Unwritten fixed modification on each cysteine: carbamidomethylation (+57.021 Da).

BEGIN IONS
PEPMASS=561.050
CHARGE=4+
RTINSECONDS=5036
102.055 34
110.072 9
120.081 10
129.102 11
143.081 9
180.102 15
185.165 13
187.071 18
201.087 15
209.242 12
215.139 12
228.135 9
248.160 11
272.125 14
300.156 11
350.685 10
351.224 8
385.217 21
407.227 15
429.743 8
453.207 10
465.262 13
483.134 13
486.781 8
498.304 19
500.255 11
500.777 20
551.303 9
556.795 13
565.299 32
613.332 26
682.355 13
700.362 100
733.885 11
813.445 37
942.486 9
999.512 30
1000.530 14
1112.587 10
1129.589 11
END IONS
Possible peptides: {"LM[+15.9949]KINLEAAELGEISDIHTK": "confident, 99%"}
Mods: oxidation on M2; Molecular formula: C97H165N25O33S; Monoisotopic mass: 2240.1722 Da; Cleavages seen: 12 of 19; From protein: Serine/threonine-protein kinase TBK1 (TBK1, Q9UHD2); Organism: Homo sapiens; Neutral mass: 2240.171 Da; Order not shown by the fragments: L1-E7, T19-K20
Peak assignments: y2 +TK 248.160; y3 +H 385.217; y4 +I 498.304; y5 +D 613.332; y6 +S 700.362; y6^2 350.685; y7 +I 813.445; y7^2 407.227; y8 +E 942.486; y9 +G 999.512; y9^2 500.255; y10 +L 1112.587; y10^2 556.795; b7^2 429.743; b8^2 +A 465.262; b9^2 +A 500.777; b10 +E 1129.589; b10^2 565.299; y1-H2O 129.102; y6-H2O 682.355; int(AA) 143.081; int(GE) 187.071; int(EA) 201.087; int(IN) 228.135; int(EAA) 272.125; int(ELG) 300.156; int(SDIH) 453.207; imm(E) 102.055; imm(H) 110.072

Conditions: Species sampled: Homo sapiens. Protein digestion was performed with trypsin. Note that fragmentation was by HCD.